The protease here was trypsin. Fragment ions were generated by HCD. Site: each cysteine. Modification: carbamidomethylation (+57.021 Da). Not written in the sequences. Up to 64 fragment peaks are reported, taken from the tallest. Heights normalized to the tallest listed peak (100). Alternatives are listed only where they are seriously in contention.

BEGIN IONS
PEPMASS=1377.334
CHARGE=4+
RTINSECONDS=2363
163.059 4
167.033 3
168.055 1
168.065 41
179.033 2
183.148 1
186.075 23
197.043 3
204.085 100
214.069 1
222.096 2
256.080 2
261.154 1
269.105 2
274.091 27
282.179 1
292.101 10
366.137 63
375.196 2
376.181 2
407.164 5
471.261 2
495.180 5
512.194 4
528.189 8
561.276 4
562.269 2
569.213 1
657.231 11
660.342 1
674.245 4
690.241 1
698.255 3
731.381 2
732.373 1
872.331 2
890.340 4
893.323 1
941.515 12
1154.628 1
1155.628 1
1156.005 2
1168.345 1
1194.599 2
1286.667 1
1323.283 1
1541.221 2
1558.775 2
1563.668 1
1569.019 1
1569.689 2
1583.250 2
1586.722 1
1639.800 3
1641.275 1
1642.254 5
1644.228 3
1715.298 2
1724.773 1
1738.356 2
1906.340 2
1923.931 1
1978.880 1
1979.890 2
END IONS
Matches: {"MHYDQSQPPYYN[+2424.8671]VTAMNVPIAVWNGGK with an M+1 precursor": "90%"}
Matched intensity: 80%
Cleavages seen: 9 of 26
Neutral mass: 5505.307 Da (M+1 peak)
Order not shown by the fragments: M1-H2, Y3-Q7, P8-M16, N17-V18, P19-I20, G25-K27
Fragment assignments: [(168.065, "HexNAc-2H2O oxonium"), (186.075, "HexNAc-H2O oxonium"), (204.085, "HexNAc oxonium"), (261.154, "y3"), (269.105, "b2"), (274.091, "NeuAc-H2O oxonium"), (282.179, "internal PIA"), (292.101, "NeuAc oxonium"), (366.137, "HexHexNAc oxonium"), (375.196, "y4"), (471.261, "y9²⁺"), (512.194, "HexHexNAcFuc oxonium"), (528.189, "Hex2HexNAc oxonium"), (561.276, "y5"), (657.231, "HexHexNAcNeuAc oxonium"), (660.342, "y6"), (731.381, "y7"), (872.331, "b7-H2O"), (890.340, "b7"), (941.515, "y9"), (1154.628, "y11"), (1155.628, "y11 isotope"), (1642.254, "Y1²⁺"), (1715.298, "Y1+Fuc²⁺")]